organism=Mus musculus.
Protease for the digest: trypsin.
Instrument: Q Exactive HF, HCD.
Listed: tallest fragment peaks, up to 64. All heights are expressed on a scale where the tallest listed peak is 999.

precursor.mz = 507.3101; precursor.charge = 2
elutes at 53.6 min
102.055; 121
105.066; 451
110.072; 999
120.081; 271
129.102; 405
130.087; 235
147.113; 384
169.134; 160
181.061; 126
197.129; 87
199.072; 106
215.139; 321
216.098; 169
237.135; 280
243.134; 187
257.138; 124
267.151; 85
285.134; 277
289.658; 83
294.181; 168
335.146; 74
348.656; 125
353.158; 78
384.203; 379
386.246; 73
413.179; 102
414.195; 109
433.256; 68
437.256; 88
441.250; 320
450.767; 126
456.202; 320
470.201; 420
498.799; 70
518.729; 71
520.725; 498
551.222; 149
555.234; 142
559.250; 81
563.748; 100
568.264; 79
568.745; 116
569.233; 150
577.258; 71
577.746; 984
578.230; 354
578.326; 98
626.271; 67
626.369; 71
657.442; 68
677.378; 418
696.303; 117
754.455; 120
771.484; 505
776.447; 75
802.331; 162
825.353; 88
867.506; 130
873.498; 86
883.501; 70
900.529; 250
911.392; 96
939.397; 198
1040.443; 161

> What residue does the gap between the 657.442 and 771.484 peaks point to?
The spacing of 114.042 matches asparagine (N), whose residue mass is 114.043.

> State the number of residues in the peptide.
A total of 8 residues.

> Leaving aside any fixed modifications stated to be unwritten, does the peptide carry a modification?
No, there is none to report.

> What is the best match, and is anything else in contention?
LENLRLQK - very likely, 90% / LENLRIQK - long shot, 5%
These differ only by I and L, which have the same mass.

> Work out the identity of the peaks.
y(1) 147.11; y(5) 657.44; y(6) 771.48; y(6)²⁺ 386.25; y(7) 900.53; y(7)²⁺ 450.77; b(2) 243.13; b(5) 626.37; b(7) 867.51; y(1)-H2O 129.10; y(1)-NH3 130.09; y(6)-NH3 754.46; y(7)-NH3 883.50; a(2) 215.14; prec-NH3²⁺ 498.80; imm. E 102.06

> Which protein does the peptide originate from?
Creatine kinase S-type, mitochondrial (Ckmt2, Q6P8J7), residues 346 to 353; the same sequence is also encoded elsewhere (other genes: 2).

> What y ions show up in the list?
y1, y5, y6 and y7.

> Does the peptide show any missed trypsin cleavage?
Yes; the enzyme missed 1, after R5.

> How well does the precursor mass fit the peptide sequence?
The theoretical m/z is 507.3087, which gives an error of +2.7 ppm.